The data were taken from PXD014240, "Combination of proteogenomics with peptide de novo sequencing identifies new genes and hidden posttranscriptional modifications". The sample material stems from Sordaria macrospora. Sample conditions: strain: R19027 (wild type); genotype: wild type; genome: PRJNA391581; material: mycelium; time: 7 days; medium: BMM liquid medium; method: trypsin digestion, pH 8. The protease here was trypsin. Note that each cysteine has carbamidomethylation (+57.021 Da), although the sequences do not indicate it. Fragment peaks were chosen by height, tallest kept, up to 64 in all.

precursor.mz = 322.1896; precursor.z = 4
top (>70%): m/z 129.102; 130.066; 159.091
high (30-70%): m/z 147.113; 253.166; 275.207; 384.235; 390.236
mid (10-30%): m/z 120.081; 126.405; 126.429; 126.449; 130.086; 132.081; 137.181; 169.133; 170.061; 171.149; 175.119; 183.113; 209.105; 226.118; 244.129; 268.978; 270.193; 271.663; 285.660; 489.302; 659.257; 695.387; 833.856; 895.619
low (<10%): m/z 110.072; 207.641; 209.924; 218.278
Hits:
  LRNWQVVDKK (99%)
Calculated mass: 1284.7303 Da
Error: -0.7 ppm
Backbone bonds with an ion: 7 of 9
Protein match: LYC1 C-terminal domain-containing protein (SMACR_03064, A0A8S8ZV68)
Position in protein: 144-153
Taxon: Sordaria macrospora
Order taken from the database: L1-R2, Q5-V6
Ion assignments:
y1-H2O	129.102
imm. W	159.091
y2	275.207
b2-NH3	253.166
y1	147.113
y3	390.236
b3	384.235
y4	489.302
b2	270.193
DK internal	244.129
b4^2	285.660
y1-NH3	130.086